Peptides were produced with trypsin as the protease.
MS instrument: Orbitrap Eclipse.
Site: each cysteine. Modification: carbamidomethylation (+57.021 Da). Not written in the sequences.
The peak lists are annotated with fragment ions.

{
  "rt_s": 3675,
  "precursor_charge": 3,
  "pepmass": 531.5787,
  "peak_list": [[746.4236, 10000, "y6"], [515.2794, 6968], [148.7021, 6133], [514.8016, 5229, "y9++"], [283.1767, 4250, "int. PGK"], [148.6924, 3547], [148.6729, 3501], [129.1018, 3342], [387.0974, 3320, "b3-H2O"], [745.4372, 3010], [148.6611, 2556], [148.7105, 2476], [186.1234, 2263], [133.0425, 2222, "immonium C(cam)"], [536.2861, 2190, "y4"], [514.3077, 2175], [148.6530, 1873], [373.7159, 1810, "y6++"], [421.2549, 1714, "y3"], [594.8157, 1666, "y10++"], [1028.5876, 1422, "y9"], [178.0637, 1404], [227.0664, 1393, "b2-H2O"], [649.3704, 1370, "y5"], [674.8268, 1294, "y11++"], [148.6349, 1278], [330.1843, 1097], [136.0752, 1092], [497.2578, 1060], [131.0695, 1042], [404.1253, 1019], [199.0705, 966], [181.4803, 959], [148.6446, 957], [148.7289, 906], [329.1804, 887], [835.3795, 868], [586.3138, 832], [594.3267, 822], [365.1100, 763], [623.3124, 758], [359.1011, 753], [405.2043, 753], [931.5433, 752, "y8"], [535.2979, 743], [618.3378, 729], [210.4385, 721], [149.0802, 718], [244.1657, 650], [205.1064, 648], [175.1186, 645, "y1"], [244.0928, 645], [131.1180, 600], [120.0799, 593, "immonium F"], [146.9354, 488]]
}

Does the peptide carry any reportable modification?
Yes, as follows: deamidation on N10.

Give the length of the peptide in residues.
Residue count: 13.

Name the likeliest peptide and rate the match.
EDCCPGKPLN(deam)VFR
Certainty: 0.99

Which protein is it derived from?
Leucine--tRNA ligase, cytoplasmic (LARS1, Q9P2J5), residues 1050 to 1062.

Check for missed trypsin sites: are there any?
No missed sites.

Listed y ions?
y1, y3, y4, y5, y6, y8, y9, y10 and y11.